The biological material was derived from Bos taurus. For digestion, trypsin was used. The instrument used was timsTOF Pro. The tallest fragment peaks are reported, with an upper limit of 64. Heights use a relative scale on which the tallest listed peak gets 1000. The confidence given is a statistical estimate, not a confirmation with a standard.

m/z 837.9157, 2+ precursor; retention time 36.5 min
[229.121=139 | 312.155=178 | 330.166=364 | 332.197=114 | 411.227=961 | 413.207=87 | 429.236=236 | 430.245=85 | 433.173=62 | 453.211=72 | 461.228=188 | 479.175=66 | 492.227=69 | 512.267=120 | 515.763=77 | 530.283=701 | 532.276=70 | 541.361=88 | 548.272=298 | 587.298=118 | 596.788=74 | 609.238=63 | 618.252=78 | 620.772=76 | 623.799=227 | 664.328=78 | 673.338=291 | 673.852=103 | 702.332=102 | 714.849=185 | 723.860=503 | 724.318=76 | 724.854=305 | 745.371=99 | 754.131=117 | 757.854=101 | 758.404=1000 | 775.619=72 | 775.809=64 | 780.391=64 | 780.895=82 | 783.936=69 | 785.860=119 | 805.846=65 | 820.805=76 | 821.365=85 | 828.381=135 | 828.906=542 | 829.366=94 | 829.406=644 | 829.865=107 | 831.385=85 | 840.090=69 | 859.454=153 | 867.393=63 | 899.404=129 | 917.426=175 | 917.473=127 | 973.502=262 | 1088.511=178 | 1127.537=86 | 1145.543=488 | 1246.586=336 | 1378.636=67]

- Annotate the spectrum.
    229.121 b2
  312.155 b3-H2O
  330.166 b3
  332.197 y3
  411.227 b4-H2O
  429.236 b4
  461.228 y4
  512.267 b5-H2O
  530.283 b5
  548.272 y5
  587.298 b6
  623.799 y13 2+
  664.328 y14-H2O 2+
  673.338 y14 2+
  702.332 b7
  714.849 y15-H2O 2+
  723.860 y15 2+
  758.404 y7
  780.391 y16 2+
  780.895 y16 2+ M+1
  828.906 precursor-H2O 2+
  829.406 precursor-NH3 2+
  859.454 y8
  899.404 b10-H2O
  917.426 b10
  973.502 y10
  1088.511 y11
  1127.537 b12
  1145.543 y12
  1246.586 y13

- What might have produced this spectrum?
  * DLTVTGDGGTPLSEGQK	very strong

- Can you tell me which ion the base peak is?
  What appears at m/z 758.404 is y7, namely the last 7 residues (PLSEGQK), charge 1+.

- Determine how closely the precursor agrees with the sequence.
  Theoretical m/z 837.9127; mass error +3.6 ppm.

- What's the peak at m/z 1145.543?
  m/z 1145.543, ion y12, the last 12 residues (GDGGTPLSEGQK), charge 1+.